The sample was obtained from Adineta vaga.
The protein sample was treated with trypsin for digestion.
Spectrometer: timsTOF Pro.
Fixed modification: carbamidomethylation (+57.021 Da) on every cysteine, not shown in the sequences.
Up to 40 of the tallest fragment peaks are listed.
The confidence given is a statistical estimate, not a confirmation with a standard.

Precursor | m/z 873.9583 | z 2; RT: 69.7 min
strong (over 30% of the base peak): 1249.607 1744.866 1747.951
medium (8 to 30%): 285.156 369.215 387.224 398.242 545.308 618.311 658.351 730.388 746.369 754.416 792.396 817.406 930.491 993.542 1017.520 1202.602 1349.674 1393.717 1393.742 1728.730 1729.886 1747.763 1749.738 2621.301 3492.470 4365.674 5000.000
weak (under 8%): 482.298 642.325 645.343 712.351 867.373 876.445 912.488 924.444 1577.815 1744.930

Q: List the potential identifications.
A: AVNLFNASLAQDIQDK - almost certain, 99%

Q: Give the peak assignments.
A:
* 285.16 = b(3)
* 398.24 = b(4)
* 545.31 = b(5)
* 618.31 = y(5)
* 642.33 = b(6)-NH3
* 730.39 = b(7)
* 746.37 = y(6)
* 912.49 = b(9)-H2O
* 1017.52 = y(9)
* 1202.60 = y(11)
* 1349.67 = y(12)

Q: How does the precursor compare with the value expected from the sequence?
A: Against the calculated m/z of 873.9547, the error is +4.1 ppm.

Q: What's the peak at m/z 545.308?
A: m/z 545.308 = b(5); the first 5 residues (AVNLF), charge 1+.

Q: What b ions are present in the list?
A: b3, b4, b5 and b7.

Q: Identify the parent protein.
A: FGFR1 oncogene partner 2 homolog (XAT740_LOCUS20886, A0A814SSC9, Adineta ricciae), residues 121 to 136 (other genes whose proteins hold it: 8).